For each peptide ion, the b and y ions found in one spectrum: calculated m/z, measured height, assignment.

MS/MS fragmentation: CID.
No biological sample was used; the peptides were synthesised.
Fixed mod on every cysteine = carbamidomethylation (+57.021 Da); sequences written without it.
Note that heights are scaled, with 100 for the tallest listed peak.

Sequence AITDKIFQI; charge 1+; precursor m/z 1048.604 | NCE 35
(401.203, 6) (b4)
(529.298, 24) (b5)
(642.382, 100) (b6)
(648.408, 11) (y5)
(763.435, 7) (y6)
(789.451, 77) (b7)
(864.483, 15) (y7)
(917.509, 87) (b8)

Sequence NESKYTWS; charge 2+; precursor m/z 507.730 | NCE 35
(230.114, 2) (b4^2)
(244.093, 39) (b2)
(292.129, 24) (y2)
(331.125, 10) (b3)
(342.671, 5) (y5^2)
(386.187, 10) (y6^2)
(393.177, 10) (y3)
(450.709, 15) (y7^2)
(455.209, 68) (b7^2)
(459.220, 17) (b4)
(556.240, 10) (y4)
(622.283, 10) (b5)
(684.335, 10) (y5)
(723.331, 22) (b6)
(771.367, 100) (y6)
(909.410, 17) (b7)

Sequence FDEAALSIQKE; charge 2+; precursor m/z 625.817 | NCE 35
(263.103, 16) (b2)
(276.155, 25) (y2)
(359.211, 1) (y6^2)
(392.145, 9) (b3)
(394.729, 2) (y7^2)
(404.214, 16) (y3)
(463.182, 18) (b4)
(494.769, 7) (y9^2)
(517.298, 24) (y4)
(534.219, 45) (b5)
(552.290, 16) (b10^2)
(604.330, 100) (y5)
(647.304, 62) (b6)
(717.414, 60) (y6)
(734.336, 17) (b7)
(788.451, 39) (y7)
(847.420, 13) (b8)
(859.488, 26) (y8)
(975.478, 30) (b9)
(988.531, 21) (y9)
(1103.573, 19) (b10)

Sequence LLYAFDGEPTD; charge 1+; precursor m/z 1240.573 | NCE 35
(461.276, 1) (b4)
(608.344, 3) (b5)
(633.236, 5) (y6)
(723.371, 11) (b6)
(780.305, 11) (y7)
(851.342, 5) (y8)
(909.435, 100) (b8)
(1006.488, 3) (b9)
(1014.405, 6) (y9)
(1107.536, 16) (b10)

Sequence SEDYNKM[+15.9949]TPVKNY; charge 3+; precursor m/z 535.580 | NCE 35
(182.081, 8) (y1)
(217.082, 41) (b2)
(296.124, 5) (y2)
(310.674, 32) (y5^2)
(332.109, 27) (b3)
(361.198, 5) (y6^2)
(424.219, 11) (y3)
(434.715, 24) (y7^2)
(442.676, 24) (b7^2)
(493.200, 65) (b8^2)
(495.172, 16) (b4)
(498.763, 14) (y8^2)
(523.287, 97) (y4)
(555.784, 11) (y9^2)
(591.261, 3) (b10^2)
(609.215, 8) (b5)
(620.340, 100) (y5)
(637.316, 22) (y10^2)
(655.308, 11) (b11^2)
(694.829, 95) (y11^2)
(712.330, 65) (b12^2)
(721.388, 16) (y6)
(737.310, 11) (b6)
(759.351, 5) (y12^2)
(868.423, 22) (y7)
(884.345, 8) (b7)
(985.393, 11) (b8)